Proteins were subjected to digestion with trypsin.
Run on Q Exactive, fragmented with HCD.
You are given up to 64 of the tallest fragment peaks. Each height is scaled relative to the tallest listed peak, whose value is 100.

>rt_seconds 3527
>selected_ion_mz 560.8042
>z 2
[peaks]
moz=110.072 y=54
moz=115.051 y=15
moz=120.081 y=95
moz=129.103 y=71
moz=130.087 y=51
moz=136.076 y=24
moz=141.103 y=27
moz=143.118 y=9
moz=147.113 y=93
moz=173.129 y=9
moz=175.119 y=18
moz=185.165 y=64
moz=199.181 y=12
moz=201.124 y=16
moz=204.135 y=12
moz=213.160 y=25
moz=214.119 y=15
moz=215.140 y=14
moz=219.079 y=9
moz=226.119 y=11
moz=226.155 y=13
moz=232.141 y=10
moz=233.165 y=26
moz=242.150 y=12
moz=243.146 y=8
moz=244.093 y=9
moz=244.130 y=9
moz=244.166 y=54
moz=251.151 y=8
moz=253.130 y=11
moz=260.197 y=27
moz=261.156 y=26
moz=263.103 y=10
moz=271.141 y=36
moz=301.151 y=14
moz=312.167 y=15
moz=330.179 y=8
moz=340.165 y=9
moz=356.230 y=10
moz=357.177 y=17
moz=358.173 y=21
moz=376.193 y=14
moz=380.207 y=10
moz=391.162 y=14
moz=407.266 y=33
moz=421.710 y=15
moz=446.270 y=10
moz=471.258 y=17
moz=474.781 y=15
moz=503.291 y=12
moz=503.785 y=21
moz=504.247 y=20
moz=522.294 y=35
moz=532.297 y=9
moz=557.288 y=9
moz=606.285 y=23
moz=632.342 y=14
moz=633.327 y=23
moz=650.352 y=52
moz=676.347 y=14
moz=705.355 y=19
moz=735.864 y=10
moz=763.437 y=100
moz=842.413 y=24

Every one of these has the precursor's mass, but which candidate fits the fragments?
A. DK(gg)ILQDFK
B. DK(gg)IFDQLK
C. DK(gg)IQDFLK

C, i.e. DK(gg)IQDFLK. Per candidate, the matched b and y ions number 6 for A, 7 for B and 9 for C.

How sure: secure
Interpreted peaks: immonium F at 120.081; y_1-H2O at 129.103; y_1-NH3 at 130.087; y_1 at 147.113; y_2 at 260.197; a_2 at 330.179; b_2-H2O at 340.165; int IQD at 357.177; b_2 at 358.173; int QDF at 391.162; y_3 at 407.266; b_3 at 471.258; y_7(2+) at 503.291; int IQDF at 504.247; y_4 at 522.294; y_5-H2O at 632.342; y_5-NH3 at 633.327; y_5 at 650.352; y_6 at 763.437